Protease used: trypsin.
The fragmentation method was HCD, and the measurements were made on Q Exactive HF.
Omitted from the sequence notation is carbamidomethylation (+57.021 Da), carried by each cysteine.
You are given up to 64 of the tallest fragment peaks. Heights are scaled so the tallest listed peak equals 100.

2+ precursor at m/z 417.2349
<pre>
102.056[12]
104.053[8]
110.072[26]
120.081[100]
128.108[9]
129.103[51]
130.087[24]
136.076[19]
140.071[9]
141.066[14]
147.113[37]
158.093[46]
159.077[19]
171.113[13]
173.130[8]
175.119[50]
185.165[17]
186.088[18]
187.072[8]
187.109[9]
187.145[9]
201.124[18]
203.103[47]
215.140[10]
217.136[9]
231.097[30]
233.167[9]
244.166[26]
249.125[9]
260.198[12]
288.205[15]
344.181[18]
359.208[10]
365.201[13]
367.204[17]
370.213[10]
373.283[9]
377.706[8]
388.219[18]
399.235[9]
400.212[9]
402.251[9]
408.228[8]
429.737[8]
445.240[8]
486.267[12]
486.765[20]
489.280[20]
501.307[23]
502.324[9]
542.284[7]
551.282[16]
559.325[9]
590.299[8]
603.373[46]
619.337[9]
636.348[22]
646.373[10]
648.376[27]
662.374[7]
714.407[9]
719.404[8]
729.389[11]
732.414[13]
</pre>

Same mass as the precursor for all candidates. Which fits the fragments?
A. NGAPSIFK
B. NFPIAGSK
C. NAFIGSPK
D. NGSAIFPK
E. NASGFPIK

Choice C, NAFIGSPK.

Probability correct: 90%
Assigned peaks: F immonium (120.081); y1-H2O (129.103); a2 (158.093); y1 (147.113); y6 (648.376); y2 (244.166); y1-NH3 (130.087); y5 (501.307); y4 (388.219); b2 (186.088); y4-H2O (370.213); y7 (719.404); b6 (590.299); p-H2O++ (408.228)